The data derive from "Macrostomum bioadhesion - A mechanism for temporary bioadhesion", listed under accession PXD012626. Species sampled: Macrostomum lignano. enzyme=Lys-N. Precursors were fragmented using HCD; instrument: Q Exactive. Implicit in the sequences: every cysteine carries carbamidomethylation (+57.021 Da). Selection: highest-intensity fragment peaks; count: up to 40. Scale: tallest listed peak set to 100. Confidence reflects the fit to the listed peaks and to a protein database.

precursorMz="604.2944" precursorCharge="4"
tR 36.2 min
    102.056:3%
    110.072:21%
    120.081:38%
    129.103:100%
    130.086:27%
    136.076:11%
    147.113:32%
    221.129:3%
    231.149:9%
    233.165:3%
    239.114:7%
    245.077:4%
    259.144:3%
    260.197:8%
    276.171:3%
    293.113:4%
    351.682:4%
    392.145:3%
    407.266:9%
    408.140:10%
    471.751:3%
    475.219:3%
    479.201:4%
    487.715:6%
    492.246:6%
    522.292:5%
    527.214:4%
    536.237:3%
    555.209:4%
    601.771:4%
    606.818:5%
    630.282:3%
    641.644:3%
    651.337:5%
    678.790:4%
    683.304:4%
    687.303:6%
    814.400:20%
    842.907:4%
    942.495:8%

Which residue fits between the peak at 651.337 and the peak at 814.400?
It works out to 163.063, which fits tyrosine (Y) (residue mass 163.063).

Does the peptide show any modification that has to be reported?
The answer is no.

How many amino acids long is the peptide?
Its length is 20 residues.

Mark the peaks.
147.113,y1
260.197,y2
407.266,y3
522.292,y4
651.337,y5
814.400,y6
942.495,y7
471.751,y7++
606.818,y10++
842.907,y14++
641.644,y16+++
276.171,b2
492.246,b4
487.715,b8++
601.771,b10++
630.282,b11++
687.303,b12++
129.103,y1-H2O
130.086,y1-NH3
259.144,b2-NH3
475.219,b4-NH3
479.201,b8-NH3++
678.790,b12-NH3++
239.114,internal-TH
245.077,internal-ED
293.113,internal-YE
392.145,internal-EDF
408.140,internal-YED
536.237,internal-KYED
555.209,internal-YEDF
102.056,Imm-E
110.072,Imm-H
120.081,Imm-F
136.076,Imm-Y

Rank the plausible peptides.
KFTDTHEDLDGNVKYEDFIK [confident, 99%]

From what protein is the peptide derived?
EF-hand domain-containing protein (BOX15_Mlig029894g3, A0A267GMP6), residues 177 to 196 (shared; other genes: 3).